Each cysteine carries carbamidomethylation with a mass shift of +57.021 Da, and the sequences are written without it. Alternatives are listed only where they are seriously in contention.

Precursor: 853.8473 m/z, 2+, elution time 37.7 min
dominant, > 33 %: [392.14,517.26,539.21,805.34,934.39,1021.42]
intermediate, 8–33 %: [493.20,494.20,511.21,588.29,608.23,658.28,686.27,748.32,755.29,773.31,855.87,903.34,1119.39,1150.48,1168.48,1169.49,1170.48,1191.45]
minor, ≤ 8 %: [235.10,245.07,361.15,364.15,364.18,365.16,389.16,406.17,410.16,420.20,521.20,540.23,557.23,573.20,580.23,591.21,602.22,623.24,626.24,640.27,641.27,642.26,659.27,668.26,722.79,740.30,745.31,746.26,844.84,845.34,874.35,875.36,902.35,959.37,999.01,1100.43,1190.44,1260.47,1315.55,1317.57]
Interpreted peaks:
y4+ 420.20
y5+ +P 517.26
y6+ +A 588.29
y7+ +C 748.32
y8+ +G 805.34
y9+ +E 934.39
y10+ +S 1021.42
y10++ 511.21
y11+ +F 1168.48
y12+ +F 1315.55
y12++ 658.28
y13++ +E 722.79
b3+ +FDE 392.14
b4+ +F 539.21
b5+ +F 686.27
b6+ +S 773.31
b7+ +E 902.35
b8+ +G 959.37
b9+ +C 1119.39
b10+ +A 1190.44
y11-H2O+ 1150.48
b4-H2O+ 521.20
b5-H2O+ 668.26
b6-H2O+ 755.29
a2+ 235.10
a3+ 364.15
a6+ 745.31
a7+ 874.35
parent-H2O++ 844.84
parent-NH3++ 845.34
y11+ isotope 1169.49
b10+ isotope 1191.45
Leading candidate: FDEFFSEGCAPGSEK
ID confidence: 99%
Other contenders: none found
Modifications: only the fixed ones; Chemical formula: C75H103N17O27S; Calculated monoisotopic mass: 1705.6930 Da; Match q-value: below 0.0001; Precursor neutral mass: 1705.680 Da

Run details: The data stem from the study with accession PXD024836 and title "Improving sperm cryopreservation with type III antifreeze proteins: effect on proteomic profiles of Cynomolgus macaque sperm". Experimental condition: organism: Macaca fascicularis; material: sperm. Protease used: trypsin. Spectra were acquired on timsTOF Pro.